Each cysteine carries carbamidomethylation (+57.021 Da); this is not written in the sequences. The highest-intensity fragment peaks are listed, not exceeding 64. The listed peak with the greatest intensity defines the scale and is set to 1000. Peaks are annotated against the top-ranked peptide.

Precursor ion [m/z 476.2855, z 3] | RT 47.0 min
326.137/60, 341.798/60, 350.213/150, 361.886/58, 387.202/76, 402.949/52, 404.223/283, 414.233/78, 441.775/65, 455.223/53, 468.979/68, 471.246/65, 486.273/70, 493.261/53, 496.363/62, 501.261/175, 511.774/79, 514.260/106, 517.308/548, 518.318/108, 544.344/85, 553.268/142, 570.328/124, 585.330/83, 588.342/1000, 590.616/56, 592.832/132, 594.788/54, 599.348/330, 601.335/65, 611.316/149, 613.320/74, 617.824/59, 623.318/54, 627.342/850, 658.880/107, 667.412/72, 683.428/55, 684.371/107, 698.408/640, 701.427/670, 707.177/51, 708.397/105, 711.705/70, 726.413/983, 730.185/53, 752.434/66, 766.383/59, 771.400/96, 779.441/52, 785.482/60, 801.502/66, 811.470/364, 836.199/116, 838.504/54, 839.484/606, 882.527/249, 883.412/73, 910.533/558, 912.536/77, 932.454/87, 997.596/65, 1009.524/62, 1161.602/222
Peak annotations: 387.202 y3-NH3 | 404.223 y3 | 414.233 ALQT internal | 514.260 IRDE internal | 517.308 y4 | 570.328 y5-H2O | 588.342 y5 | 599.348 a5 | 627.342 b5 | 701.427 y6 | 708.397 b6-H2O | 726.413 b6 | 839.484 b7 | 910.533 b8
Top hit: LIRDEVLALQTR
Estimated probability: 0.90
Modified residues: none; Backbone bonds with an ion: 5 of 11; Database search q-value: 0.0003; Order not fixed by the main ion series: L1-E5, Q10-R12

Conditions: The protease here was trypsin. MS used: timsTOF Pro.